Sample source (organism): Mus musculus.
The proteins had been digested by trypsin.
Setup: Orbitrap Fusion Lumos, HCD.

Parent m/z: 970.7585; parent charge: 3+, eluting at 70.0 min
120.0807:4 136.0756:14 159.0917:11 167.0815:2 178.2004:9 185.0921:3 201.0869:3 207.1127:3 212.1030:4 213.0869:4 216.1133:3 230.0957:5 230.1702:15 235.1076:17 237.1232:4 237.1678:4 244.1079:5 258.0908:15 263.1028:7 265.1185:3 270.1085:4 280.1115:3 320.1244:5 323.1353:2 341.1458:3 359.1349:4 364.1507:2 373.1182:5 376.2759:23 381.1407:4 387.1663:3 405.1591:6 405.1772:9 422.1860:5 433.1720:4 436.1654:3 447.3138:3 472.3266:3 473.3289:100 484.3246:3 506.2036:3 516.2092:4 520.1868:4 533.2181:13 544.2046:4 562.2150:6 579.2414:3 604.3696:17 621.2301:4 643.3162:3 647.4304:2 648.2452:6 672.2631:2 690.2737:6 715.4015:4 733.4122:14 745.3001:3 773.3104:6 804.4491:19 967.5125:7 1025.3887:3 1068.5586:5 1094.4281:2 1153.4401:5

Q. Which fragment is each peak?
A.
mz,ion
120.0807,imm F
136.0756,imm Y
159.0917,imm W
185.0921,int. DP-CO
201.0869,int. AE
213.0869,int. DP
216.1133,int. GW-CO
230.0957,int. PC(+57.02)-CO
230.1702,tag ion
235.1076,a_2+
237.1232,int. TY-CO
237.1678,y_2++
244.1079,int. GW
258.0908,int. PC(+57.02)
263.1028,b_2+
265.1185,int. TY
270.1085,int. PDG
320.1244,b_3+
341.1458,int. QPD
359.1349,int. GWD
364.1507,int. YAE
373.1182,int. DPC(+57.02)
376.2759,y_1+
405.1591,int. PC(+57.02)F
433.1720,int. PDGY
436.1654,int. C(+57.02)FQ
473.3289,y_2+
506.2036,b_4+
520.1868,int. DPC(+57.02)F
533.2181,int. PC(+57.02)FQ
562.2150,int. PDGYE
604.3696,y_3+
621.2301,b_5+
690.2737,int. PDGYEQ
715.4015,y_4-H2O+
733.4122,y_4+
745.3001,int. PC(+57.02)FQPD
804.4491,y_5+
967.5125,y_6+
1025.3887,b_8+
1068.5586,y_7+
1153.4401,b_9+

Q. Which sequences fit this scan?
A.
1. DFGWDPC(+57.02)FQPDGYEQTYAEMPK(+229.16) | 99%

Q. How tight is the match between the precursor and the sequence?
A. The error is +0.7 ppm relative to the theoretical m/z of 970.7578.

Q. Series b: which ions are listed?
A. b2, b3, b4, b5, b8 and b9.

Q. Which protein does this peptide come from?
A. Inosine triphosphate pyrophosphatase (Itpa, Q9D892), residues 148 to 169.

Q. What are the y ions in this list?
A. y1, y2, y3, y4, y5, y6 and y7.